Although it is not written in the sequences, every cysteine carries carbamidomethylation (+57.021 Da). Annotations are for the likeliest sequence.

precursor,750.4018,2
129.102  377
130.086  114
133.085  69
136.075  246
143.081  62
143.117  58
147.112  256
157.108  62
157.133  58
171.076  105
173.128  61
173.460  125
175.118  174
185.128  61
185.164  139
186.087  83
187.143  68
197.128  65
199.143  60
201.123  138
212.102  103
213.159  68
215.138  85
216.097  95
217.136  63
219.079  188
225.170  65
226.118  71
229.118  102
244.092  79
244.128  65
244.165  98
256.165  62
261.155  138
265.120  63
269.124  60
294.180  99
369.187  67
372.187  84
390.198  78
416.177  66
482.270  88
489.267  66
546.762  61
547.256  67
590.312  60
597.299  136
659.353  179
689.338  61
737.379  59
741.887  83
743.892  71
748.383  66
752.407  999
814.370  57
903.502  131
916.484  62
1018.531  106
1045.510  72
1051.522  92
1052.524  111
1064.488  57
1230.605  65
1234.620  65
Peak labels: 136.075: imm. Y, 175.118: y1, 597.299: b5, 903.502: y8, 1018.531: y9, 482.270: b4, 741.887: p-NH3^2+, 369.187: y3-NH3, 1230.605: y11, 157.108: y1-H2O, 814.370: b7-NH3
Putative peptide: RIPDDAYVIAPNR (confidence 90%)
Precursor mass error: -0.1 ppm; Intensity explained: 17%; Measured neutral mass: 1498.789 Da; Residues the ladder does not order: R1-I2, P3-D4, A6-N12

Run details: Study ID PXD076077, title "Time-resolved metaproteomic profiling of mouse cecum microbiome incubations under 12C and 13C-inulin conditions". Protein cleavage by trypsin. MS2 spectra: HCD, acquired on Orbitrap Fusion.